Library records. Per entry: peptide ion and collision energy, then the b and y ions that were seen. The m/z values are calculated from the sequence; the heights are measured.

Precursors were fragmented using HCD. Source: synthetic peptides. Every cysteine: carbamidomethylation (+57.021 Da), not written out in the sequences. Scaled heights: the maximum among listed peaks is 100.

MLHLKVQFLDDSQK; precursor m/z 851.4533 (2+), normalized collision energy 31
(147.1128, 12) [y1] (245.1318, 2) [b2] (275.1714, 5) [y2]
(362.2034, 22) [y3] (382.1907, 100) [b3] (477.2303, 19) [y4]
(495.2748, 33) [b4] (555.8282, 1) [b9^2] (592.2573, 13) [y5]
(604.3195, 2) [y10^2] (613.3417, 3) [b10^2] (623.3698, 14) [b5]
(660.8615, 5) [y11^2] (670.8552, 5) [b11^2] (705.3414, 12) [y6]
(714.3712, 5) [b12^2] (722.4382, 16) [b6] (729.3910, 55) [y12^2]
(778.4005, 5) [b13^2] (785.9330, 7) [y13^2] (850.4968, 11) [b7]
(852.4098, 18) [y7] (980.4683, 16) [y8] (997.5652, 6) [b8]
(1079.5367, 41) [y9] (1110.6493, 6) [b9] (1207.6317, 43) [y10]
(1225.6761, 9) [b10] (1320.7158, 28) [y11] (1340.7031, 6) [b11]
(1427.7351, 5) [b12] (1457.7747, 4) [y12] (1555.7937, 3) [b13]

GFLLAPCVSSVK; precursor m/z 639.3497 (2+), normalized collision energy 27
(147.1128, 2) [y1] (205.0972, 16) [b2] (246.1812, 1) [y2]
(318.1812, 47) [b3] (333.2133, 2) [y3] (388.7022, 10) [y7^2]
(420.2453, 4) [y4] (424.2207, 5) [y8^2] (431.2653, 11) [b4]
(480.7628, 1) [y9^2] (502.3024, 11) [b5] (519.3137, 1) [y5]
(537.3048, 2) [y10^2] (599.3552, 1) [b6] (679.3444, 2) [y6]
(759.3858, 1) [b7] (776.3971, 100) [y7] (847.4342, 55) [y8]
(858.4542, 1) [b8] (960.5182, 30) [y9] (1032.5183, 1) [b10]
(1073.6023, 5) [y10]

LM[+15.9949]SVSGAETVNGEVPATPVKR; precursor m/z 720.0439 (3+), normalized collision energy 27
(175.1190, 8) [y1] (261.1267, 22) [b2] (348.1588, 15) [b3]
(384.7400, 33) [y7^2] (434.2742, 8) [y8^2] (447.2272, 11) [b4]
(499.3351, 12) [y4] (768.4727, 100) [y7] (812.9363, 27) [y16^2]
(856.4523, 62) [y17^2] (867.5411, 12) [y8] (892.4081, 7) [b9]
(905.9865, 20) [y18^2] (949.5025, 97) [y19^2] (1053.6051, 13) [y10]
(1167.6481, 15) [y11]

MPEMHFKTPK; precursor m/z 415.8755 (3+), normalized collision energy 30
(147.1128, 20) [y1] (244.1656, 70) [y2] (310.6920, 2) [y5^2]
(345.2133, 20) [y3] (358.1431, 15) [b3] (379.2214, 14) [y6^2]
(444.7416, 22) [y7^2] (473.3082, 7) [y4] (509.2629, 15) [y8^2]
(557.7893, 100) [y9^2] (620.3766, 21) [y5] (757.4355, 20) [y6]
(888.4760, 20) [y7] (1017.5186, 9) [y8]

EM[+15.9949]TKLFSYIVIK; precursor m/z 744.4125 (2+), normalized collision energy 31
(147.1128, 84) [y1] (260.1969, 100) [y2] (277.0853, 26) [b2]
(359.2653, 50) [y3] (378.1329, 12) [b3] (472.3493, 10) [y4]
(506.2279, 7) [b4] (508.7415, 17) [b8^2] (555.8497, 8) [y9^2]
(565.2836, 21) [b9^2] (606.3735, 8) [y10^2] (614.8177, 9) [b10^2]
(619.3120, 17) [b5] (635.4127, 8) [y5] (679.8912, 19) [y11^2]
(766.3804, 7) [b6] (869.5131, 75) [y7] (982.5972, 62) [y8]
(1016.4758, 23) [b8] (1110.6921, 17) [y9] (1129.5598, 26) [b9]
(1211.7399, 27) [y10] (1228.6282, 26) [b10] (1341.7123, 6) [b11]

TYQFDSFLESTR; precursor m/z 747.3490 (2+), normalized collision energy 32
(175.1190, 11) [y1] (265.1183, 26) [b2] (276.1666, 5) [y2]
(363.1987, 26) [y3] (393.1768, 17) [b3] (492.2412, 29) [y4]
(540.2453, 3) [b4] (551.2642, 2) [y9^2] (605.3253, 34) [y5]
(615.2935, 2) [y10^2] (752.3937, 27) [y6] (839.4258, 65) [y7]
(954.4527, 66) [y8] (1101.5211, 100) [y9] (1229.5797, 47) [y10]
(1392.6431, 1) [y11]

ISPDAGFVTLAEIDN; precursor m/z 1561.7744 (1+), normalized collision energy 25
(361.1718, 4) [y3] (484.2402, 2) [b5] (490.2144, 4) [y4]
(541.2617, 3) [b6] (561.2515, 4) [y5] (688.3301, 32) [b7]
(775.3832, 35) [y7] (787.3985, 58) [b8] (874.4517, 11) [y8]
(888.4462, 44) [b9] (1001.5302, 100) [b10] (1021.5201, 4) [y9]
(1072.5674, 64) [b11] (1078.5415, 5) [y10] (1149.5786, 4) [y11]
(1201.6100, 94) [b12] (1314.6940, 51) [b13] (1361.6583, 63) [y13]
(1429.7209, 18) [b14] (1448.6903, 3) [y14]